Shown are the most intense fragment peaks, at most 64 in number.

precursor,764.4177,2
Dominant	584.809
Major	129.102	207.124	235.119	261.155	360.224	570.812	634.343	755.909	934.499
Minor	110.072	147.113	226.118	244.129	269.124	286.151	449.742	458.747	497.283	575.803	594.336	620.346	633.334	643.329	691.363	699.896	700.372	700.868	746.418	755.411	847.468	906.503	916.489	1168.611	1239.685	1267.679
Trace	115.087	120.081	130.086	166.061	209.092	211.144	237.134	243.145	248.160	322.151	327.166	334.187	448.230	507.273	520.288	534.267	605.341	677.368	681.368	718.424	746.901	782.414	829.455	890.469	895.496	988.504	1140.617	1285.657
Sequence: ERFTVLTSPHVNK (99%)
Error: +0.2 ppm
Matched intensity: 82%
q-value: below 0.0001
Source protein: Small ribosomal subunit protein uS10 (rpsJ, B6EPS4)
Neutral mass: 1526.821 Da
Fragment annotation: y1+ (147.113), y2+ (261.155), y3+ (360.224), y4+ (497.283), y5+ (594.336), y6+ (681.368), y7+ (782.414), y8+ (895.496), y12++ (699.896), b2+ (286.151), b4+ (534.267), b5+ (633.334), b6+ (746.418), b7+ (847.468), b8+ (934.499), b10+ (1168.611), b10++ (584.809), b11+ (1267.679), b11++ (634.343), b12++ (691.363), y1-H2O+ (129.102), y1-NH3+ (130.086), y2-H2O+ (243.145), y2-NH3+ (244.129), b2-NH3+ (269.124), b7-H2O+ (829.455), b8-H2O+ (916.489), b8-H2O++ (458.747), b9-H2O++ (507.273), b10-H2O++ (575.803), a5+ (605.341), a6+ (718.424), a8+ (906.503), a10+ (1140.617), a11+ (1239.685), p-H2O++ (755.411), p-NH3++ (755.909), internal PH-CO (207.124), internal PH (235.119), internal HV (237.134), internal SPH (322.151), internal PHV (334.187), internal PHVN (448.230), immonium H (110.072), immonium F (120.081)

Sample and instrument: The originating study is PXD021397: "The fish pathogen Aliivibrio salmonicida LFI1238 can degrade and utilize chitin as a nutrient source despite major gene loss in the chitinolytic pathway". Species: Aliivibrio salmonicida LFI1238. Sample details: strain: LFI1238; medium: minimal medium with 1% beta-chitin as sole carbon source; time: mid-exponential phase. Digestion protease: trypsin. The peptide ions were fragmented by HCD; the mass spectrometer was Q Exactive.